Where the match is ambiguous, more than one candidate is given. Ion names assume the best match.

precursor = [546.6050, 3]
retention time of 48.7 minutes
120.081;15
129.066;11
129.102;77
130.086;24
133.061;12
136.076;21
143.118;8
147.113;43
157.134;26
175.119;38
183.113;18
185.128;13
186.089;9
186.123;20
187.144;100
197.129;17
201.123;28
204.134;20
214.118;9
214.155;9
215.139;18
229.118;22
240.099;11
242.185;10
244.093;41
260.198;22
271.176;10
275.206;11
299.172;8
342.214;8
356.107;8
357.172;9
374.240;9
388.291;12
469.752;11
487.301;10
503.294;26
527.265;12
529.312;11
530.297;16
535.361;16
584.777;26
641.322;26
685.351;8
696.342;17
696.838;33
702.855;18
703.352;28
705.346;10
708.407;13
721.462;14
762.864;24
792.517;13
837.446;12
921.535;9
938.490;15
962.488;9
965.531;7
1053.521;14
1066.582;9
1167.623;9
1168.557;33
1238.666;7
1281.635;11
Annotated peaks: {"129.102": "y1-H2O", "147.113": "y1", "696.838": "y11-NH3^2", "1168.557": "y9", "201.123": "a2", "641.322": "y10^2", "584.777": "y9^2", "762.864": "y12^2", "130.086": "y1-NH3", "260.198": "y2", "229.118": "b2", "136.076": "immonium Y", "696.342": "y11-H2O^2", "938.490": "y7", "1053.521": "y8", "708.407": "y5", "527.265": "y8^2", "837.446": "y6", "1281.635": "y10", "469.752": "y7^2", "242.185": "y2-H2O", "705.346": "y11^2", "357.172": "b3"}
Possible peptides:
#1 LDQLDDTEYRELK 0.99
Chemical formula: C70H112N18O27; Theoretical neutral mass: 1636.7944 Da; Share of listed intensity explained: 43%; Backbone bonds with an ion: 10 of 12; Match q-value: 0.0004; Protein: Apolipoprotein A-I (LOC127362115, A0A8P4GDQ8); Measured neutral mass: 1636.793 Da

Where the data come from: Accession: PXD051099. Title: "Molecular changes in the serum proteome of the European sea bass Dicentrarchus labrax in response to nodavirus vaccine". The sample was prepared from Dicentrarchus labrax. The study characterises the serum proteome of European sea bass by shotgun proteomics and compares serum from fish vaccinated against red-spotted grouper nervous necrosis nodavirus (RGNNV) with serum from unvaccinated fish. Sample conditions: material: blood serum. Digestion was done with trypsin. The instrument in this experiment was Orbitrap Exploris 480.